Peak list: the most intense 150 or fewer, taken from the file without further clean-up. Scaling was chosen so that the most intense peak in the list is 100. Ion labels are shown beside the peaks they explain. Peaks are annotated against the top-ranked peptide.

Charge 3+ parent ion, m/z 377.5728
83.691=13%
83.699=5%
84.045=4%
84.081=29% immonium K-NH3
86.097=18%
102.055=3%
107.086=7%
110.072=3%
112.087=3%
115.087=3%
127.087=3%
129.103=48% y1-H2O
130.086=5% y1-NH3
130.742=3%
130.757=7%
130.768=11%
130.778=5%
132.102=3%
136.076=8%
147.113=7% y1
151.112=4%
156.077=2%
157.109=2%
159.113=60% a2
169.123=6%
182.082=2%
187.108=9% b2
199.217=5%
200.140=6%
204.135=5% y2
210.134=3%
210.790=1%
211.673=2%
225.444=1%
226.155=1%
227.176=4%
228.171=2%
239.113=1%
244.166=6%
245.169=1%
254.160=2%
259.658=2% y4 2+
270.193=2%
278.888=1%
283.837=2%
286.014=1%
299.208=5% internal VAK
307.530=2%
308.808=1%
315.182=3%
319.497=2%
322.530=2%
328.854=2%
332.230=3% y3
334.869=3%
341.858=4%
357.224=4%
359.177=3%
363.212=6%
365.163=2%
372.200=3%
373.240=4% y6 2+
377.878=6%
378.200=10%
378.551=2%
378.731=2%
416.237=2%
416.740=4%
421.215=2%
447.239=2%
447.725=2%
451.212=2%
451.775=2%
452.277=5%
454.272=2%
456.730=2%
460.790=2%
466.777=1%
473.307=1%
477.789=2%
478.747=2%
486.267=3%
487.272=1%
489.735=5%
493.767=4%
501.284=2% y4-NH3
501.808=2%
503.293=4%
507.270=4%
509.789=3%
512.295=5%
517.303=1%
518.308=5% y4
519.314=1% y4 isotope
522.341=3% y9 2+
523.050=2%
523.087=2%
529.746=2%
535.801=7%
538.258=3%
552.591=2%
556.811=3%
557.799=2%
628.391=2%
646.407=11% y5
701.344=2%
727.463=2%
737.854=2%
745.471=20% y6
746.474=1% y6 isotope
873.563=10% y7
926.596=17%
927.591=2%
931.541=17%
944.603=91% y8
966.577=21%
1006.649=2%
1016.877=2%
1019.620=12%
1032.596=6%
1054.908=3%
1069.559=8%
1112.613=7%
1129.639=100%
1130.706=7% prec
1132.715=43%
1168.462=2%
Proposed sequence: SVAKVKWKGK
Estimated probability: 99%
Backbone bonds with an ion: 9 of 9
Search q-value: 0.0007
Source protein: Peptidyl-prolyl cis-trans isomerase-like 4 (PPIL4, Q8WUA2)
Taxon: Homo sapiens
Measured neutral mass: 1129.697 Da
Order taken from the database: none

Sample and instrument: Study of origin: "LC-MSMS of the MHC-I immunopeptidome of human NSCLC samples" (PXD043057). The sample was prepared from Homo sapiens. Sample details: material: lung tumor tissue; clinical group: non-small cell lung carcinoma; extract: MHC class I immunoprecipitation (W6/32), eluted peptides. Take into account that no protease digestion was applied to these peptides. The spectra were recorded on orbitrap.